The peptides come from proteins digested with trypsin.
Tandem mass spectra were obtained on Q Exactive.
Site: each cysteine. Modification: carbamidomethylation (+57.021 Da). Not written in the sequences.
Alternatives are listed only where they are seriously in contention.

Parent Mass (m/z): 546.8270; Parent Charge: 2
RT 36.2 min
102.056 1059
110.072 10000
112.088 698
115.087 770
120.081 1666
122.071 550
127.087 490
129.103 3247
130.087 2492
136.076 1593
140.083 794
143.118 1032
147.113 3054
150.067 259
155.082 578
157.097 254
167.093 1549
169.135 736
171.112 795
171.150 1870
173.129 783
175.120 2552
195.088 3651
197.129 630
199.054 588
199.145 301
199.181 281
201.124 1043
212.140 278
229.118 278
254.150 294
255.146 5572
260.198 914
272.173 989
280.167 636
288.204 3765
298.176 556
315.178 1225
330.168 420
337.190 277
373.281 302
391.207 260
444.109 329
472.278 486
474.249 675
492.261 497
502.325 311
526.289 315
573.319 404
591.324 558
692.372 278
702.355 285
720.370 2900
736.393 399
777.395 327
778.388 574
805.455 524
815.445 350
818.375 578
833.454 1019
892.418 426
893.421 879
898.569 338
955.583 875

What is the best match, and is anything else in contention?
HGPVTVELLK (near certain)

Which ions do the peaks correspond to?
y1 147.113, y2 260.198, y3 373.281, y4 502.325, y8 898.569, y9 955.583, b2 195.088, b4 391.207, b5 492.261, b6 591.324, b7 720.370, b8 833.454, y1-H2O 129.103, y1-NH3 130.087, b5-H2O 474.249, b6-H2O 573.319, b7-H2O 702.355, b8-H2O 815.445, a2 167.093, a7 692.372, a8 805.455, internal GP-CO 127.087, internal GP 155.082, internal PV-CO 169.135, internal VT-CO 173.129, internal PV 197.129, internal VT 201.124, internal VE 229.118, internal GPV 254.150, internal PVT-H2O 280.167, internal PVT 298.176, internal TVE 330.168, internal PVTVE 526.289, imm. E 102.056, imm. H 110.072

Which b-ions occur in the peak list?
b2, b4, b5, b6, b7 and b8.

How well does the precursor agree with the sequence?
The m/z should be 546.8242 in theory, so the error is +5.1 ppm.

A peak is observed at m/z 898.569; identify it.
The peak at m/z 898.569 comes from y8, that is, the last 8 residues (PVTVELLK), charge 1+.